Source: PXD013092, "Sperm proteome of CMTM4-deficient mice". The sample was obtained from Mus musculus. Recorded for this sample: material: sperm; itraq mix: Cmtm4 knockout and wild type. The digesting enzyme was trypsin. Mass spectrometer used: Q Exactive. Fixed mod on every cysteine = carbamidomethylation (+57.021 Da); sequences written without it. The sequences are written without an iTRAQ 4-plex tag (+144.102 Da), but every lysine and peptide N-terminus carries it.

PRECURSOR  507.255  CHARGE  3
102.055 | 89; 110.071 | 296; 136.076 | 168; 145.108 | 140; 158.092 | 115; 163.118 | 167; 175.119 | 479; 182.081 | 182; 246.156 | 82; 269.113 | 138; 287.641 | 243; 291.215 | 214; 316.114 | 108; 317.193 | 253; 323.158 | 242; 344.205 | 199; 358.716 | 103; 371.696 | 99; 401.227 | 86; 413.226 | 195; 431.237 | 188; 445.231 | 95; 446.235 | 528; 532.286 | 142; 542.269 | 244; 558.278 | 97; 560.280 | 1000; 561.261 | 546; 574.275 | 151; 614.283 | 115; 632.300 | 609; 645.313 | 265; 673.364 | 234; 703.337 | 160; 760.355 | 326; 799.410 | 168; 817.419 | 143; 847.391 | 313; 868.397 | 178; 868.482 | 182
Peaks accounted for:
ion	m/z
immonium E	102.055
cleaved tag	145.108
y1-NH3	158.092
y1	175.119
y2	246.156
internal-ADE	316.114
y3	317.193
b2	344.205
b3-H2O	413.226
b3	431.237
y4	446.235
a4	532.286
b4-H2O	542.269
b4	560.280
y5	561.261
y6-H2O	614.283
y6	632.300
b5	673.364
y7	703.337
y8	760.355
b7-H2O	799.410
b7	817.419
y9	847.391
Likeliest peptide: AQSELSGAADEAAR
Conf.: 99%
Chemical formula: C58[13C]3H102N19[15N]O25
Calculated mass: 1518.7396 Da
Share of listed intensity explained: 69%
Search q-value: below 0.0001
From protein: ATP synthase F(1) complex subunit delta, mitochondrial (Atp5f1d, Q9D3D9)
Position in protein: 137-150
Observed mass: 1518.743 Da
Residues the ladder does not order: A1-Q2